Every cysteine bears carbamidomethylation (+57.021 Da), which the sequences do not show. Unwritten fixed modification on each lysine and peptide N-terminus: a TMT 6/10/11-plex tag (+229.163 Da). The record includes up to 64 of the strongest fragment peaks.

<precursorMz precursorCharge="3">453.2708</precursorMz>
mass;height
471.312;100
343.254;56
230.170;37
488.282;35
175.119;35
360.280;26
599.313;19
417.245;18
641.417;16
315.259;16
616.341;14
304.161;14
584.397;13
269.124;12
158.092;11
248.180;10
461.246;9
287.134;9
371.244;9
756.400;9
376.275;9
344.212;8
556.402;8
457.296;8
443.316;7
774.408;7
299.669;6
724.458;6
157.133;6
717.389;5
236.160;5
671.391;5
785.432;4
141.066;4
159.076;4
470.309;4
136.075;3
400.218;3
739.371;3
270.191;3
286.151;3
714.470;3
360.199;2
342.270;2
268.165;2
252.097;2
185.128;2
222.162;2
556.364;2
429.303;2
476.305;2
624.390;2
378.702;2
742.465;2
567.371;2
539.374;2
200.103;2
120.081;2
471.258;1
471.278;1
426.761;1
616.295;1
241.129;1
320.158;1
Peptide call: IQIGTQAIER
Match confidence: very high, 99%
Modified residues: only the fixed ones
Elemental formula: C56[13C]4H105N16[15N]O18
Mass error: -1.6 ppm
Matched intensity: 77%
Cleavages seen: 9 of 9
Observed mass: 1356.791 Da
Stretches of unproven order: none
Annotation:
ion	m/z
int(GT-18)	141.066
int(AI-28)	157.133
y1-17	158.092
int(GT)	159.076
y1	175.119
int(AI)	185.128
int(QA)	200.103
cleaved tag	230.170
y2-18	286.151
y2-17	287.134
y5-18^2+	299.669
y2	304.161
a1	315.259
b1	343.254
y7-18^2+	378.702
y3-17	400.218
y3	417.245
a2	443.316
y4-17	471.258
b2	471.312
y4	488.282
a3	556.402
b3-17	567.371
b3	584.397
y5-17	599.313
y5	616.341
b4-17	624.390
b4	641.417
a5	714.470
y6	717.389
b5-18	724.458
b5	742.465
y7-18	756.400
y7	774.408

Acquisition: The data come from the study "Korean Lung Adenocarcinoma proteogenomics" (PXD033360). The sample was taken from Homo sapiens. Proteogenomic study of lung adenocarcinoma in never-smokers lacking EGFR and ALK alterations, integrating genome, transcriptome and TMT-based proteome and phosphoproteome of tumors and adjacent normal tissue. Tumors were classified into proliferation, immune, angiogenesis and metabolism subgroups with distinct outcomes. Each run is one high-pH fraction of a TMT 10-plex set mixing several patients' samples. The protease here was trypsin. Instrument: Q Exactive; fragmentation: HCD.